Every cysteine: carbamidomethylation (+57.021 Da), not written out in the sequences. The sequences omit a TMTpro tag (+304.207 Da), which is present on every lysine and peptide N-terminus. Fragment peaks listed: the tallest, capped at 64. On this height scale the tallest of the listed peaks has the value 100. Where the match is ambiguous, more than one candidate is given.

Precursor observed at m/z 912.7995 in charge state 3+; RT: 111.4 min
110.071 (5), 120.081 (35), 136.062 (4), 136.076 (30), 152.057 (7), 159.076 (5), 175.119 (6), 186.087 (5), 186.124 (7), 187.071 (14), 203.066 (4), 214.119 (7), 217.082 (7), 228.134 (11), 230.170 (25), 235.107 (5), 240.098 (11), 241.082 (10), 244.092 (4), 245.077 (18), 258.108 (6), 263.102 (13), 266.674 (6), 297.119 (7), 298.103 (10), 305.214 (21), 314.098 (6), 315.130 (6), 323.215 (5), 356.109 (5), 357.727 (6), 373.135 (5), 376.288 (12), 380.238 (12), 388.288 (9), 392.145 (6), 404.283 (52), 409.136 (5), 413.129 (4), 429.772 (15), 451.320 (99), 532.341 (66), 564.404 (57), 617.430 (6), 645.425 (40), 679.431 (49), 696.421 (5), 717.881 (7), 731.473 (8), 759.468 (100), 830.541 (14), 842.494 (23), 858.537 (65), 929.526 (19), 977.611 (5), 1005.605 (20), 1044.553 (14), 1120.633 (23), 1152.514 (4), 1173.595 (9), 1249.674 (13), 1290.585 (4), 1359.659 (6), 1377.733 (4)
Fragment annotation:
Imm-F	120.081
Imm-Y	136.076
internal GE-CO	159.076
internal QG	186.087
internal NV-CO	186.124
internal GE	187.071
internal DS	203.066
internal NV	214.119
internal DE-CO	217.082
internal LN	228.134
internal FD-CO	235.107
internal EQ-H2O	240.098
internal DE	245.077
internal EQ	258.108
internal FD	263.102
internal EQG-H2O	297.119
cleaved tag	305.214
internal EQG	315.130
internal DEQ	373.135
a1	376.288
internal FDE	392.145
b1	404.283
y1	451.320
b2	532.341
y2	564.404
a3	617.430
b3	645.425
y3	679.431
a4	731.473
b4	759.468
a5	830.541
y4	842.494
b5	858.537
y5	929.526
a6	977.611
b6	1005.605
y6	1044.553
b7	1120.633
y7	1173.595
b8	1249.674
y9	1359.659
b9	1377.733
Likeliest peptide: VQLNVFDEQGEEDSYDLK - 0.99
Modifications: only the fixed ones
Theoretical neutral mass: 2735.3787 Da
Precursor mass error: -0.7 ppm
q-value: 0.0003
Protein's organism: Homo sapiens
Measured neutral mass: 2735.377 Da
Order taken from the database: G10-E11

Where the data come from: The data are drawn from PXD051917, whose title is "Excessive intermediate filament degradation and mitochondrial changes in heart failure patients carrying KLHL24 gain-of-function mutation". The sample material stems from Homo sapiens. Enzymatic digestion was performed using trypsin. Spectra were acquired by HCD fragmentation; the instrument was Orbitrap Exploris 480.